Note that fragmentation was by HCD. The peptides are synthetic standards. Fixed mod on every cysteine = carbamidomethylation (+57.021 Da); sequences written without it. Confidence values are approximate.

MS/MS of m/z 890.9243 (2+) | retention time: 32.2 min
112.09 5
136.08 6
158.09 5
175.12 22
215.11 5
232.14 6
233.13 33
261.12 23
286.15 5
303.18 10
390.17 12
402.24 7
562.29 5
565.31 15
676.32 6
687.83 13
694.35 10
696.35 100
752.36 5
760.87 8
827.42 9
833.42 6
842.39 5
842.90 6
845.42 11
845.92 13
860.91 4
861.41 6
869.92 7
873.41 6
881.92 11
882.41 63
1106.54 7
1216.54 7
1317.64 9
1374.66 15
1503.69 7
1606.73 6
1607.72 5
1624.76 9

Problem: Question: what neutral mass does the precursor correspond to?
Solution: The neutral mass is 1779.834 Da, from (m/z − 1.00728) × 2.

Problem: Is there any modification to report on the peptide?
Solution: Nope.

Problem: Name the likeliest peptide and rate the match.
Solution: PYEGPNCLREYVAGR [confident]

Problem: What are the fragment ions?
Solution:
175.12  y1
232.14  y2
303.18  y3
402.24  y4
565.31  y5
694.35  y6
562.29  y9++
696.35  y12++
760.87  y13++
842.39  y14++
261.12  b2
390.17  b3
1216.54  b10
1606.73  b14
158.09  y1-NH3
215.11  y2-NH3
286.15  y3-NH3
833.42  y7-NH3
1106.54  y9-NH3
1317.64  y11-NH3
1374.66  y12-NH3
687.83  y12-NH3++
1503.69  y13-NH3
752.36  y13-NH3++
233.13  a2
881.92  p-H2O++
882.41  p-NH3++
112.09  immonium R-NH3
136.08  immonium Y
842.90  y14++ 13C

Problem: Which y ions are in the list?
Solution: y1, y2, y3, y4, y5, y6, y9, y12, y13 and y14.

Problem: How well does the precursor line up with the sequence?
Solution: A theoretical m/z of 890.9254 puts the error at -1.2 ppm.

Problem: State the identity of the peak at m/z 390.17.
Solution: The annotation at m/z 390.17 is b3, which stands for the first 3 residues (PYE), charge 1+.